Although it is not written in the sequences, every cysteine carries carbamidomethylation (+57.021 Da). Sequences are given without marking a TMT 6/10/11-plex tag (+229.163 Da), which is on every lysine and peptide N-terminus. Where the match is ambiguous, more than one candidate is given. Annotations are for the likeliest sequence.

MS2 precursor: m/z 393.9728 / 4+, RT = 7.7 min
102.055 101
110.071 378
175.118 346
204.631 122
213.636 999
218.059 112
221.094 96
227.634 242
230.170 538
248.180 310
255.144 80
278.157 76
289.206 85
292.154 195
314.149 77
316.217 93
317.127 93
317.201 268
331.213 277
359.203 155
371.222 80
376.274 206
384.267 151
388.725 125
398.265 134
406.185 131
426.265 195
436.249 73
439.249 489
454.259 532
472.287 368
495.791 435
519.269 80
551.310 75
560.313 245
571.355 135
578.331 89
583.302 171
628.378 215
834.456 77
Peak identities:
y(1) +R: 175.118
y(3)^2+ +KE: 331.213
y(4)^2+ +D: 388.725
y(5)^2+ +T: 439.249
y(6)^2+ +L: 495.791
y(7)^2+ +E: 560.313
b(1) +S: 317.201
b(2) +H: 454.259
b(2)^2+: 227.634
b(3) +E: 583.302
b(3)^2+: 292.154
y(7)-H2O^2+: 551.310
b(2)-H2O: 436.249
a(1): 289.206
a(2): 426.265
imm E: 102.055
imm H: 110.071
tag ion: 230.170
Interpretation: SHELTDKER (99%)
Modifications: only the fixed ones; Explained intensity: 55%; Bonds covered: 7 of 8; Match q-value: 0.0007; From protein: Putative mitochondrial translation system protein (CTHT_0066440, G0SGI4); Protein positions: 625-633; Residues whose order the peaks leave open: K7-E8

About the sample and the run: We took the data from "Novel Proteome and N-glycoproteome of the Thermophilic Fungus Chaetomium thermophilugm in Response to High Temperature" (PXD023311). Origin (species): Thermochaetoides thermophila. Sample conditions: strain: CGMCC 3.17990; material: mycelium; medium: CCM medium; time: 3 days growth; temperature: 30, 50 and 55 °C mixed in one TMT set; fraction: 8. The proteins underwent trypsin digestion. The instrument in this experiment was Q Exactive Plus; ions were fragmented by HCD.